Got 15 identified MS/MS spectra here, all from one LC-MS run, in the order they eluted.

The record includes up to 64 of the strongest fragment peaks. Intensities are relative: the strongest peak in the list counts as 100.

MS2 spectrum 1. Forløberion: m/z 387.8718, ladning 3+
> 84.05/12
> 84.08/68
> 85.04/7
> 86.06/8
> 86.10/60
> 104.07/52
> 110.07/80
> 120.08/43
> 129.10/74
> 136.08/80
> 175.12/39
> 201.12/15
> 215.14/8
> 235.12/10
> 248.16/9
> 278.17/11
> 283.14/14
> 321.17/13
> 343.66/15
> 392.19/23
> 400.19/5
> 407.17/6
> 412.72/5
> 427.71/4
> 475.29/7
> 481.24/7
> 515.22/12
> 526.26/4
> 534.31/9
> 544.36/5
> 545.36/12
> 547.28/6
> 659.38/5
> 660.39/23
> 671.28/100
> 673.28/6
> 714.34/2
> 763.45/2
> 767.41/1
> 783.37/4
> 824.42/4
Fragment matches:
248.16	y2
278.17	y5^2+
767.41	y7
824.42	y8
412.72	y8^2+
481.24	y9^2+
321.17	y9^3+
201.12	b2
129.10	y1-H2O
84.08	imm. K-NH3
110.07	imm. H
Plausible peptides:
- TVHGPDAHVTK (99%)

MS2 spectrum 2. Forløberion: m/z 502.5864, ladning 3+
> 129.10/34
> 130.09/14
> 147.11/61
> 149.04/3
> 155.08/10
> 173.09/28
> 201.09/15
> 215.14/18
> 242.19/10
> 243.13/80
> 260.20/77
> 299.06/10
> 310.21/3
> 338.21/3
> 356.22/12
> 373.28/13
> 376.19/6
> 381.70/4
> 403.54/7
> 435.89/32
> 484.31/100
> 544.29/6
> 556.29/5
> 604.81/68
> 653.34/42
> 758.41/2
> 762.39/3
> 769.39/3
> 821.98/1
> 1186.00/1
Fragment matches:
376.19	y4
544.29	y6
769.39	y9
556.29	y12^2+
604.81	y13^2+
403.54	y13^3+
653.34	y14^2+
435.89	y14^3+
201.09	b2
173.09	a2
Plausible peptides:
- AEPPGREAPGPAGSGR (90%)

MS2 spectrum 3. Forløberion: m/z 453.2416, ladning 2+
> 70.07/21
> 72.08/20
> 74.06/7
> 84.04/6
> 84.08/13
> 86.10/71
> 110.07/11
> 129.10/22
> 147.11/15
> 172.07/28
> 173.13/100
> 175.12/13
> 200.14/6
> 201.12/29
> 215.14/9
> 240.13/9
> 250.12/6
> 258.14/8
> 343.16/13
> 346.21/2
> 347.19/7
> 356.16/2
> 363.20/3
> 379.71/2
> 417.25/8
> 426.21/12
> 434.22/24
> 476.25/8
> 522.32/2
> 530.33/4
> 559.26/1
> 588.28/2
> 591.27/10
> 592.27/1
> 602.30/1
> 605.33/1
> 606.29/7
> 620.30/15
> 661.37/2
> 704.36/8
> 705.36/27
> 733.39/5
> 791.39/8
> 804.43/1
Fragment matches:
147.11	y1
250.12	y2
363.20	y3
606.29	y5
705.36	y6
804.43	y7
201.12	b2
129.10	y1-H2O
588.28	y5-H2O
74.06	a1
173.13	a2
343.16	internal VEN
72.08	imm. V
84.04	imm. E-H2O
84.08	imm. K-NH3
86.10	imm. L/I
Plausible peptides:
- TVVENICK (99%)
Another precursor seems to contribute: LSLDTEAR, charge 2, m/z 452.74; its peaks: y1 175.12, y4 476.25, y5 591.27, y6 704.36, y7 791.39

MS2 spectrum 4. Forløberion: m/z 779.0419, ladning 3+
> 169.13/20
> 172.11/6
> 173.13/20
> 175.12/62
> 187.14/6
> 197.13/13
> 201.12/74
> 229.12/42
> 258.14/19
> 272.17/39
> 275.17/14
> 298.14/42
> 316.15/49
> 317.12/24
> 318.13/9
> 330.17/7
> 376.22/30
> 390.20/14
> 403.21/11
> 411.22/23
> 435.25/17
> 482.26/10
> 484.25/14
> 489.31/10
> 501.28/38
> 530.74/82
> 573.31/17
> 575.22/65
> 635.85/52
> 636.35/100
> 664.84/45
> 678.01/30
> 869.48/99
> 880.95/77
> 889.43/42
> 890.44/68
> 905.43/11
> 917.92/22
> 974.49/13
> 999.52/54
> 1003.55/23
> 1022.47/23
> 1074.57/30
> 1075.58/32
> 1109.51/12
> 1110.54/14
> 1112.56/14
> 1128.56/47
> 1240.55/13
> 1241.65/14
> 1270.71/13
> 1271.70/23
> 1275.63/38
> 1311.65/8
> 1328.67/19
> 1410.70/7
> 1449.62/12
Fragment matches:
175.12	y1
501.28	y5
869.48	y9
435.25	y9^2+
1112.56	y11
1275.63	y12
880.95	y16^2+
678.01	y18^3+
575.22	b5
530.74	b9^2+
917.92	b16^2+
484.25	y5-NH3
Plausible peptides:
- MGDRDLRTDYNEPGTIPSAAR (90%)
Another precursor seems to contribute: DLSLENGTHTLTQK, charge 2, m/z 778.90; its peaks: b2 229.12, y2 275.17, b3 316.15, y3 376.22, y4 489.31, y9 999.52, y10 1128.56, y11 1241.65

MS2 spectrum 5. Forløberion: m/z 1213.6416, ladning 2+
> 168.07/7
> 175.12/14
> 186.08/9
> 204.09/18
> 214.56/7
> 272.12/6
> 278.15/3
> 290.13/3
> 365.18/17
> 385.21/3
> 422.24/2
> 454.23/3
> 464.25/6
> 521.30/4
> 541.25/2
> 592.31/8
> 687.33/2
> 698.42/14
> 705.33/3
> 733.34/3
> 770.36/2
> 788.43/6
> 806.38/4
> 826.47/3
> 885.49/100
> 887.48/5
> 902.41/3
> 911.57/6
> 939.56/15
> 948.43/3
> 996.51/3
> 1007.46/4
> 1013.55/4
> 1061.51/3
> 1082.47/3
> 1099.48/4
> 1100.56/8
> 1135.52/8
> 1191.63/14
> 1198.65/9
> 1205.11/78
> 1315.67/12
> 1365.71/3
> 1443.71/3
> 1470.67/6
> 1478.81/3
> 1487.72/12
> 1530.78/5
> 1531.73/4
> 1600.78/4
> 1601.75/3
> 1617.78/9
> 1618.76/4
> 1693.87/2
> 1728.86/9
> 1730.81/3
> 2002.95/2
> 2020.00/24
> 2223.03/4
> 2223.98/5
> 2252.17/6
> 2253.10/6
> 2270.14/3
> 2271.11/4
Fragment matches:
175.12	y1
948.43	y10
1487.72	y15
1600.78	y16
1728.86	y17
2270.14	y22
698.42	b6
826.47	b7
939.56	b8
1478.81	b13
2252.17	b22
687.33	y14-NH3^2+
1470.67	y15-NH3
911.57	a8
1205.11	prec-NH3^2+
Plausible peptides:
- RVLVTEQIPSQNLGSASSGQAQR (90%)

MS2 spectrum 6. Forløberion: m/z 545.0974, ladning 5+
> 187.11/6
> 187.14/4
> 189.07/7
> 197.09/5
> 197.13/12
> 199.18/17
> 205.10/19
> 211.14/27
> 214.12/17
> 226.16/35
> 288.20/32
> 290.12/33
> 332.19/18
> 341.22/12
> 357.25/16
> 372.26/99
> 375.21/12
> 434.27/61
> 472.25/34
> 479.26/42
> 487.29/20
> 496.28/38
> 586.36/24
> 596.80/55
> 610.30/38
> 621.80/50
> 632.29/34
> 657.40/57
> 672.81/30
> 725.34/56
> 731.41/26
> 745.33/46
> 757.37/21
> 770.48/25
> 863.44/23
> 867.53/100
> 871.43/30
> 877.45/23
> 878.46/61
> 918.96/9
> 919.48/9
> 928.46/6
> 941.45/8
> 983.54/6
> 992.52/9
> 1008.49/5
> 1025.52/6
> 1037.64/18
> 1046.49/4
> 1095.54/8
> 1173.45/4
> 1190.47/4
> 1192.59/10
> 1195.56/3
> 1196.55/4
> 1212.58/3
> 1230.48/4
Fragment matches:
372.26	y3
487.29	y4
586.36	y5
657.40	y6
770.48	y7
867.53	y8
434.27	y8^2+
1037.64	y10
197.13	b2
621.80	b12^2+
871.43	b17^2+
918.96	b18-H2O^2+
290.12	internal TMG
496.28	internal PLAVD
Plausible peptides:
- VPHSEHAKAPMGPLTMGLPLAVDPKK (90%)

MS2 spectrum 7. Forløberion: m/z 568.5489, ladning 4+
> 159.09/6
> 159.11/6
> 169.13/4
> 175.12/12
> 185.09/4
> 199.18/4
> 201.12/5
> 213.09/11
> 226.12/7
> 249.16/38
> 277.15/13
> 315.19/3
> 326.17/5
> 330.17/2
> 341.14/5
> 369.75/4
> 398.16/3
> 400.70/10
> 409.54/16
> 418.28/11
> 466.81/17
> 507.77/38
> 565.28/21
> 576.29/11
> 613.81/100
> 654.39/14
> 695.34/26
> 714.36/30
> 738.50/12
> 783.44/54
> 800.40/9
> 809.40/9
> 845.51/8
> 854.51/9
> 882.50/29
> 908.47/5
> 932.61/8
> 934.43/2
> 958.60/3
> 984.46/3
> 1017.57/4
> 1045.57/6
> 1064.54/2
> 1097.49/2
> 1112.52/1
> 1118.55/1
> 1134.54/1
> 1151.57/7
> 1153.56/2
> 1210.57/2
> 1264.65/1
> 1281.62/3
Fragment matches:
175.12	y1
800.40	y6
400.70	y6^2+
507.77	y8^2+
565.28	y9^2+
613.81	y10^2+
409.54	y10^3+
695.34	y11^2+
809.40	y13^2+
654.39	b6
783.44	b7
882.50	b8
1045.57	b9
1112.52	y9-NH3
854.51	a8
1017.57	a9
185.09	internal PD-CO
213.09	internal PD
326.17	internal PDL
330.17	internal DLT
Plausible peptides:
- LRAALEEVYPDLTPEENRR (90%)

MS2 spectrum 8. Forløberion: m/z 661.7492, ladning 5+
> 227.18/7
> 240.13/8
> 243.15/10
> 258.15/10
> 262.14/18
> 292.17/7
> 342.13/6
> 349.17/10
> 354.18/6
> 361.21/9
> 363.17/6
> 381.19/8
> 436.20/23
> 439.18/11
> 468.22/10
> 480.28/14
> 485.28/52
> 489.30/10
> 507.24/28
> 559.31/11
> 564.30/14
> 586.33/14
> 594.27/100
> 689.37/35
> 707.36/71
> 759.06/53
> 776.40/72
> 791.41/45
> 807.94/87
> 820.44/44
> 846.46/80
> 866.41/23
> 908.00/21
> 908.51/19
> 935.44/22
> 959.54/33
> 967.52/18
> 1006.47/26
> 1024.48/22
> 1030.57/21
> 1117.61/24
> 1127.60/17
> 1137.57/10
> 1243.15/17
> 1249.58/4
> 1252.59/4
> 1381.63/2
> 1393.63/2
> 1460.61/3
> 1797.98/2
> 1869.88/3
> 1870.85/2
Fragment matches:
262.14	y2
349.17	y3
436.20	y4
507.24	y5
594.27	y6
707.36	y7
354.18	y7^2+
820.44	y8
1030.57	y10
967.52	b18^2+
759.06	b21^3+
791.41	b22^3+
1243.15	b23^2+
240.13	internal GSI-H2O
258.15	internal GSI
342.13	internal PDE
363.17	internal PGHA
439.18	internal PDEP
Plausible peptides:
- VLYKLPGHAGSINEVAFHPDEPIILSASSDK (90%)
Another precursor seems to contribute: VDGHSWALSAIDELKVDK, charge 3, m/z 661.68; its peaks: y3 361.21, y4 489.30, y7 846.46, b8 866.41, y8 959.54, b10 1024.48, y10 1117.61, b11 1137.57, b12 1252.59, b13 1381.63

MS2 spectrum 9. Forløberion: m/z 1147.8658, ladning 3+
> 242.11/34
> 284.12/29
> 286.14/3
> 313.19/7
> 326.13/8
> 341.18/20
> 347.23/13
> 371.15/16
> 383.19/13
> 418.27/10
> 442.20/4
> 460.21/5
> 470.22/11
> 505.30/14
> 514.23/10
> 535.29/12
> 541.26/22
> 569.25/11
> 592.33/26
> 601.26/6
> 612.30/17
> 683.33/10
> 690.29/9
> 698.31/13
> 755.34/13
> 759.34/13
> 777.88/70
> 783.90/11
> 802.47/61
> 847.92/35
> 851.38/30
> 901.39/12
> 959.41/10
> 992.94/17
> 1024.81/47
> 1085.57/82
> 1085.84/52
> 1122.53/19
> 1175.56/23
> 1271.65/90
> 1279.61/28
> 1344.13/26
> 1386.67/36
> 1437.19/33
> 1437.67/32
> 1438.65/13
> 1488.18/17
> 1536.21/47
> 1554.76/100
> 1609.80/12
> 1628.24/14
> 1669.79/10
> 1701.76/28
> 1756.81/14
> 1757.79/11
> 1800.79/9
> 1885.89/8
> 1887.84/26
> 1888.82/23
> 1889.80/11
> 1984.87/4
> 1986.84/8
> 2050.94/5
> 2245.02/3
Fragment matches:
347.23	y3
418.27	y4
505.30	y5
592.33	y6
802.47	y8
1085.57	y11
1271.65	y13
1386.67	y14
1554.76	y16
777.88	y16^2+
1669.79	y17
1756.81	y18
1885.89	y19
1122.53	y22^2+
1279.61	y25^2+
1344.13	y26^2+
1437.19	y27^2+
1536.21	y29^2+
1628.24	y31^2+
1085.84	y31^3+
284.12	b3
371.15	b4
569.25	b6
755.34	b7
1887.84	b17
1984.87	b18
992.94	b18^2+
541.26	a6
286.14	internal SPT
383.19	internal PSPT
460.21	internal KESD
514.23	internal PTWE
601.26	internal PTWES
698.31	internal PSPTWE
Plausible peptides:
- GEPSPTWESNITEKESDPADGEGPEPLSSALSK (99%)

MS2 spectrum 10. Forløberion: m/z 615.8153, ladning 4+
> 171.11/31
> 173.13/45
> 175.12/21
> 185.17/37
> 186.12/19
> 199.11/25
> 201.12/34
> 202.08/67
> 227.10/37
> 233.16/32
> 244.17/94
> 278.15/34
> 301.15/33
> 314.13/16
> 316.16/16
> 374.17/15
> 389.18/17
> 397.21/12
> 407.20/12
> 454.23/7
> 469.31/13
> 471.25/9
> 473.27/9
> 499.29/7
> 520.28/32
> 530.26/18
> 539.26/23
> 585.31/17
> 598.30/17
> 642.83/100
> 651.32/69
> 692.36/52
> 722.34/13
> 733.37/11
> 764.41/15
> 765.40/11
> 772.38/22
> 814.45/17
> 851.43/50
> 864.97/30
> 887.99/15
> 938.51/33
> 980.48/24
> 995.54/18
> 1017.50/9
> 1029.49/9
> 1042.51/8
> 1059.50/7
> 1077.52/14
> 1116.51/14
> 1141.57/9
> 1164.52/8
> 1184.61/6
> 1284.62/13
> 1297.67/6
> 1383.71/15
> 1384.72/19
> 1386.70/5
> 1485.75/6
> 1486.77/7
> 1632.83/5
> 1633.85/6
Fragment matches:
278.15	y2
407.20	y3
520.28	y4
651.32	y5
764.41	y6
851.43	y7
980.48	y8
1077.52	y9
539.26	y9^2+
499.29	b8^2+
585.31	b10^2+
642.83	b11^2+
1383.71	b12
692.36	b12^2+
389.18	y3-H2O
530.26	y9-H2O^2+
314.13	internal PES
374.17	internal MLE
1384.72	b12 isotope
Plausible peptides:
- LELRKEVEGDDVPESIMLEMK (99%)

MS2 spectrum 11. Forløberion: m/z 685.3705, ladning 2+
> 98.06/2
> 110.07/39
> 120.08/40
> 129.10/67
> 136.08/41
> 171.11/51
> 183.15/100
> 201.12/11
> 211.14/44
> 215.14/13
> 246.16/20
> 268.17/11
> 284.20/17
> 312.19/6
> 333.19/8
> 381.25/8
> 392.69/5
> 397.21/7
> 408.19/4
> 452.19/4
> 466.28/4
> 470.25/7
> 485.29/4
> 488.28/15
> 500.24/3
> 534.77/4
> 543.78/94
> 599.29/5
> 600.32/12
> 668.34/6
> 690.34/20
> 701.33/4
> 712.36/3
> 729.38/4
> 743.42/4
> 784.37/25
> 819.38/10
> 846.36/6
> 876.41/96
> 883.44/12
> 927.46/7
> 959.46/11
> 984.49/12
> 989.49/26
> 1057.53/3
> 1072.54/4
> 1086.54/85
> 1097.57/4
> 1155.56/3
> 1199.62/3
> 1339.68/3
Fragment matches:
246.16	y2
488.28	y4
690.34	y6
819.38	y7
876.41	y8
989.49	y9
1086.54	y10
543.78	y10^2+
1199.62	y11
600.32	y11^2+
171.11	b2
284.20	b3
381.25	b4
534.77	y10-H2O^2+
183.15	internal LP-CO
211.14	internal LP
268.17	internal PIG
397.21	internal PIGE
Plausible peptides:
- GLLPIGESDLEAR (99%)
Another precursor seems to contribute: AMDDGVKELLTVGQEHWK, charge 3, m/z 686.01; its peaks: y2 333.19, y3 470.25, y4 599.29, y6 784.37, y7 883.44, b9 959.46, y8 984.49, b10 1072.54, y9 1097.57

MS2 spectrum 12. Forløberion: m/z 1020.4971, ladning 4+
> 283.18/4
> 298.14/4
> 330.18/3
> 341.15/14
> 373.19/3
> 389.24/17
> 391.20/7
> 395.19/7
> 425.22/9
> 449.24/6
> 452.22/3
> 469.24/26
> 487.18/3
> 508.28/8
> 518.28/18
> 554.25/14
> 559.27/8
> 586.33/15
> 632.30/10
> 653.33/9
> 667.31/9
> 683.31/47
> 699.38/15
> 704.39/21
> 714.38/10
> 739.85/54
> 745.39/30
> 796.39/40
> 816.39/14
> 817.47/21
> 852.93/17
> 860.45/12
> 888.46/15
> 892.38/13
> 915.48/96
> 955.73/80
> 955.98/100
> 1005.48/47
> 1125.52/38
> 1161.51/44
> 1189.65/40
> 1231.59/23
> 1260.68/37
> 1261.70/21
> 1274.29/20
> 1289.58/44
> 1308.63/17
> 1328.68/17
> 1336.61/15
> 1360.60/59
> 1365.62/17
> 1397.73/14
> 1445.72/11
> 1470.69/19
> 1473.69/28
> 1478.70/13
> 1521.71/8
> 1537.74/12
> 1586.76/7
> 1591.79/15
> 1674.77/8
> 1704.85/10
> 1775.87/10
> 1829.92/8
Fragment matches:
389.24	y3
518.28	y4
704.39	y6
817.47	y7
1189.65	y10
1260.68	y11
1397.73	y12
699.38	y12^2+
1829.92	y16
915.48	y16^2+
1537.74	y27^2+
487.18	b4
892.38	b7
1005.48	b8
1231.59	b10
1125.52	b19^2+
586.33	y10-H2O^2+
1473.69	b12-H2O
1674.77	b14-NH3
341.15	internal PEN
373.19	internal MQL
469.24	internal PENK
632.30	internal PENKY
745.39	internal PENKYL
Plausible peptides:
- MEPENKYLPELM[Oxidation]AEKDSLDPSFTHAMQLLSVEIEK (90%)

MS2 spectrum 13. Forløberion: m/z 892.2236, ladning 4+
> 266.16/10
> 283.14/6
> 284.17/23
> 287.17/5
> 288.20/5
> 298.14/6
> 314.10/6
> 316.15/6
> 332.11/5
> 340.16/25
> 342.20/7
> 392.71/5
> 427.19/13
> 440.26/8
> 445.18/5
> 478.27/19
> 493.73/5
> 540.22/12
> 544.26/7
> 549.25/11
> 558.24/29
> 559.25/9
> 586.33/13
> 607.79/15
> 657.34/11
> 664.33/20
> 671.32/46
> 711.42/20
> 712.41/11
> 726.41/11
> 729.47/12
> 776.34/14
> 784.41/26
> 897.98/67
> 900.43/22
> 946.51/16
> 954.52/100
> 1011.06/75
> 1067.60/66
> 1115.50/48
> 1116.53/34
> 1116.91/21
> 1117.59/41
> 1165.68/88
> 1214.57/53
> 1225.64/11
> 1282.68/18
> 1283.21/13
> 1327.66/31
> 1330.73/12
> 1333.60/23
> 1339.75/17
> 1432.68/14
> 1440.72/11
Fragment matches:
284.17	y2
440.26	y4
711.42	y7
478.27	y9^2+
1165.68	y11
897.98	y17^2+
954.52	y18^2+
1011.06	y19^2+
1067.60	y20^2+
1282.68	y24^2+
776.34	b8
1333.60	b13
1432.68	b14
266.16	y2-H2O
1330.73	y25-NH3^2+
287.17	internal TGK
298.14	internal LDS-H2O
314.10	internal DSE-H2O
316.15	internal LDS
332.11	internal DSE
340.16	internal PGGQ
342.20	internal ILD
427.19	internal PGGQS
Plausible peptides:
- AFPGGQSMILDSEVLLIDNNTGKPLPFGTLGVHK (90%)

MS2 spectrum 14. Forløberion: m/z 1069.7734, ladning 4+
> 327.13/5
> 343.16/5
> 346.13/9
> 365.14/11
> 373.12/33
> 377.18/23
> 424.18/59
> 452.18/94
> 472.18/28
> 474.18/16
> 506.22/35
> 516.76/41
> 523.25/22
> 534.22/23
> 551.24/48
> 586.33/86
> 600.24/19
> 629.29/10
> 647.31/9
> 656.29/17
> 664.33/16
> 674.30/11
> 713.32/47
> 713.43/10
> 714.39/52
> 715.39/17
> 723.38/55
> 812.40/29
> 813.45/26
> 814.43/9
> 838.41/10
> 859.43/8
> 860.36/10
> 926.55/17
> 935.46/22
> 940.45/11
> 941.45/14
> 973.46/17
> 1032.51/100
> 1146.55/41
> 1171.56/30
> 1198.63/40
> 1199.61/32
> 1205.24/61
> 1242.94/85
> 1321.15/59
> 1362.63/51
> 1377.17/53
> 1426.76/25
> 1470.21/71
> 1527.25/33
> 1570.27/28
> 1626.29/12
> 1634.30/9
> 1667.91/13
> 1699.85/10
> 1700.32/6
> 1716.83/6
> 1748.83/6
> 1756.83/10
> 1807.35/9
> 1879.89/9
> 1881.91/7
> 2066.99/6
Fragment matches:
723.38	y6
838.41	y7
935.46	y8
1032.51	y9
516.76	y9^2+
1146.55	y10
1362.63	y12
1716.83	y15
1879.89	y16
940.45	y16^2+
1198.63	y21^2+
1377.17	y24^2+
1470.21	y25^2+
1570.27	y27^2+
1634.30	y28^2+
452.18	b4
551.24	b5
664.33	b6
629.29	y11-H2O^2+
1699.85	y15-NH3
534.22	b5-NH3
647.31	b6-NH3
1748.83	b15-NH3
424.18	a4
523.25	a5
346.13	internal TDE
365.14	internal SNY
377.18	internal NYV
474.18	internal TDEQ
Plausible peptides:
- SSNYVLTDEQSLWIEDTTKSVYQLLSENPPDGERFSK (90%)

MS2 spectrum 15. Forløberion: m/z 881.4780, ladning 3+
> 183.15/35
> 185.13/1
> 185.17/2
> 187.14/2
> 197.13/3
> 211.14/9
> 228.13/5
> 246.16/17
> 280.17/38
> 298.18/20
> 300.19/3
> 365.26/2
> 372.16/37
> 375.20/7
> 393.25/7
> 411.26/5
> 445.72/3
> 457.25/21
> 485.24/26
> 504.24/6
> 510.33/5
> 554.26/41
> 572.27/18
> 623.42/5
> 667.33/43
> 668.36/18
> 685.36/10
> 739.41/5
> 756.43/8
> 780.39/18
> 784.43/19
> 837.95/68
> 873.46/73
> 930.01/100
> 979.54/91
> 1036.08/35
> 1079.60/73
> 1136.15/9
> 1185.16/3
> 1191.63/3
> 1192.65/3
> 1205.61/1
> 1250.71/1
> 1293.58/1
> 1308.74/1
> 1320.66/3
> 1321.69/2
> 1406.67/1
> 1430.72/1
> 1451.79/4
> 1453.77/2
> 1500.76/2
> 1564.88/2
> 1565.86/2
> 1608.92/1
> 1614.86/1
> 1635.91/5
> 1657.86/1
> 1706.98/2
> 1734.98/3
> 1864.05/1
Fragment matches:
246.16	y2
375.20	y3
504.24	y4
780.39	y6
1191.63	y10
837.95	y14^2+
873.46	y15^2+
930.01	y16^2+
979.54	y17^2+
1036.08	y18^2+
1079.60	y19^2+
1136.15	y20^2+
372.16	b3
485.24	b4
572.27	b5
685.36	b6
784.43	b7
1451.79	b13
1564.88	b14
1635.91	b15
1734.98	b16
445.72	y7-H2O^2+
1657.86	y14-NH3
554.26	b5-H2O
457.25	a4
756.43	a7
1706.98	a16
183.15	internal PI-CO
185.13	internal LA
211.14	internal PI
228.13	internal VQ
280.17	internal PIS-H2O
298.18	internal PIS
300.19	internal SLV
411.26	internal PISL
510.33	internal PISLV
623.42	internal PISLVL
Plausible peptides:
- [Gln->pyro-Glu]-QYPISLVLAPTRELAVQIYEEAR (99%)

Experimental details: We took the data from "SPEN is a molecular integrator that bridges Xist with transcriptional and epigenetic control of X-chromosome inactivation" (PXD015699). The material is from Mus musculus. The study asks how the Xist-binding protein SPEN mediates gene silencing during X-chromosome loss of activity in mouse embryos and embryonic stem cells. Proteomics after GFP-trap pull-down from nuclear extracts was used to identify protein partners of SPEN's SPOC domain. Sample details: material: nuclear extract; extract: GFP-trap immunoprecipitate. Protease for the digest: trypsin. The instrument was Q Exactive HF-X, and the fragmentation method was HCD.